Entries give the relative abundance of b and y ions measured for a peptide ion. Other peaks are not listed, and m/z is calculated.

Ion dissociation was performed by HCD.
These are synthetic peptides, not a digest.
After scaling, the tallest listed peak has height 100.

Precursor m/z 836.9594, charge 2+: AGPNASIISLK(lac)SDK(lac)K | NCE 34
129.066	7	b2
147.113	45	y1
226.119	38	b3
340.162	24	b4
347.229	47	y2
411.199	29	b5
462.256	10	y3
498.231	11	b6
549.288	53	y4
749.404	29	y5
862.488	25	y6
949.520	100	y7
1062.604	95	y8
1175.688	31	y9
1262.720	68	y10
1333.757	24	y11

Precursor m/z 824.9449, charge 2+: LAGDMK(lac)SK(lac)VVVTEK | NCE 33
147.113	63	y1
185.128	58	b2
242.150	25	b3
276.155	29	y2
357.177	35	b4
377.203	100	y3
476.271	73	y4
488.217	7	b5
575.340	52	y5
581.340	8	y9^2+
646.860	6	y10^2+
674.408	28	y6
688.333	7	b6
874.524	21	y7
961.556	80	y8
975.482	5	b8
1161.672	33	y9

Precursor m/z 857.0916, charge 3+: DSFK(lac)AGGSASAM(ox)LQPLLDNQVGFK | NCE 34
147.113	13	y1
203.066	4	b2
294.181	4	y2
350.135	3	b3
351.203	15	y3
368.169	2	b7^2+
450.271	10	y4
550.251	13	b4
565.814	8	y10^2+
578.330	4	y5
621.288	7	b5
678.309	2	b6
692.373	14	y6
735.331	2	b7
807.400	19	y7
822.363	4	b8
893.400	7	b9
920.484	20	y8
1033.568	5	y9
1051.469	3	b11
1130.620	100	y10
1198.505	2	b12
1258.679	4	y11
1371.763	4	y12

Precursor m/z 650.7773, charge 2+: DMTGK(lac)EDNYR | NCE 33
175.119	21	y1
247.075	33	b2
338.182	10	y2
348.122	9	b3
405.144	1	b4
448.709	11	y6^2+
452.225	29	y3
477.220	5	y7^2+
527.744	7	y8^2+
567.252	33	y4
593.264	1	y9^2+
605.260	13	b5
696.295	78	y5
896.411	30	y6
953.432	100	y7
1054.480	73	y8

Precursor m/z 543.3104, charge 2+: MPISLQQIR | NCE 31
175.119	19	y1
229.101	15	b2
288.203	5	y2
329.206	1	y5^2+
342.185	23	b3
372.722	1	y6^2+
416.262	7	y3
429.217	7	b4
477.790	38	y8^2+
542.301	1	b5
657.404	21	y5
670.359	1	b6
744.436	100	y6
798.418	1	b7
857.520	31	y7
954.573	38	y8

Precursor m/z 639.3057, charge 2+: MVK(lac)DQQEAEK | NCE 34
147.113	15	y1
231.116	19	b2
276.155	8	y2
347.193	15	y3
431.232	15	b3
476.235	14	y4
524.251	19	y8^2+
546.259	2	b4
573.786	8	y9^2+
604.294	11	y5
674.318	1	b5
732.352	27	y6
802.376	1	b6
847.379	80	y7
931.419	2	b7
1047.495	100	y8
1146.564	14	y9

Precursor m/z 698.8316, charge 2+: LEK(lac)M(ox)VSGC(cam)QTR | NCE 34
175.119	32	y1
243.134	28	b2
276.167	17	y2
404.225	21	y3
443.250	100	b3
590.285	26	b4
621.277	18	y5
689.354	5	b5
993.438	5	b8

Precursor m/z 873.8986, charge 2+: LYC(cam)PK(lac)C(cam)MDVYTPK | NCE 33
147.113	23	y1
244.166	100	y2
277.155	52	b2
345.213	26	y3
437.185	3	b3
508.277	9	y4
607.345	15	y5
722.372	12	y6
853.412	15	y7